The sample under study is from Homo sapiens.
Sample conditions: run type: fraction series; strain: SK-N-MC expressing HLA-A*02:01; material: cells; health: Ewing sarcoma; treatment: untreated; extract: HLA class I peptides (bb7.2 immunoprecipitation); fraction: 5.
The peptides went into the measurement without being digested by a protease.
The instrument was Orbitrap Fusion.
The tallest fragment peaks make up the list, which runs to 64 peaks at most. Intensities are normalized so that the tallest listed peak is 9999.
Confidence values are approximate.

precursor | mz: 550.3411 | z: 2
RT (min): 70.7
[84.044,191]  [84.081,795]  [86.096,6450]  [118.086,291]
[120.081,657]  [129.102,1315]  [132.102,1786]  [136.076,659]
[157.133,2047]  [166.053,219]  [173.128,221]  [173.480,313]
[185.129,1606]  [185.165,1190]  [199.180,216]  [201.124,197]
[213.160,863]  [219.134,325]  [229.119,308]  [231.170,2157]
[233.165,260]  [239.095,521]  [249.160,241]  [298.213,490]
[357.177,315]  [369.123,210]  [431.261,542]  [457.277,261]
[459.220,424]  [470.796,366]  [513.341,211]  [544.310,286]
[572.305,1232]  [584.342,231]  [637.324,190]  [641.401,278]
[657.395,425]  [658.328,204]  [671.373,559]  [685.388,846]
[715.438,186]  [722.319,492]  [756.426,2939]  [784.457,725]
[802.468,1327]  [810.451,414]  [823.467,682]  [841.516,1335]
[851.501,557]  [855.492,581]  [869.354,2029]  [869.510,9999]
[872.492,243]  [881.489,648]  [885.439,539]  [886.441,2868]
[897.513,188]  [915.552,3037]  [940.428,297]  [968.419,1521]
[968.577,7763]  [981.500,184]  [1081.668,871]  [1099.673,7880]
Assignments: 84.044 is immonium Q-NH3, 84.081 is immonium K-NH3, 86.096 is immonium L/I, 132.102 is y1, 157.133 is a2, 173.128 is int. LS-CO, 185.129 is b2, 201.124 is int. LS, 213.160 is y2-H2O, 229.119 is int. DI, 231.170 is y2, 298.213 is b3, 357.177 is int. QDI, 457.277 is int. LSKQ, 459.220 is int. SKQD, 513.341 is b5, 641.401 is b6, 715.438 is y6, 756.426 is b7, 784.457 is y7-H2O, 802.468 is y7, 841.516 is a8, 851.501 is b8-H2O, 869.510 is b8, 915.552 is y8, 968.577 is b9, 1099.673 is precursor
Best match: ALLSKQDIVL
Match confidence: 99%
Other contenders: -
Mass error: +2.5 ppm; Intensity explained: 70%; Bond coverage: 8 of 9; From protein: Helicase-like transcription factor (HLTF, Q14527); Protein's organism: Homo sapiens; Observed mass: 1098.668 Da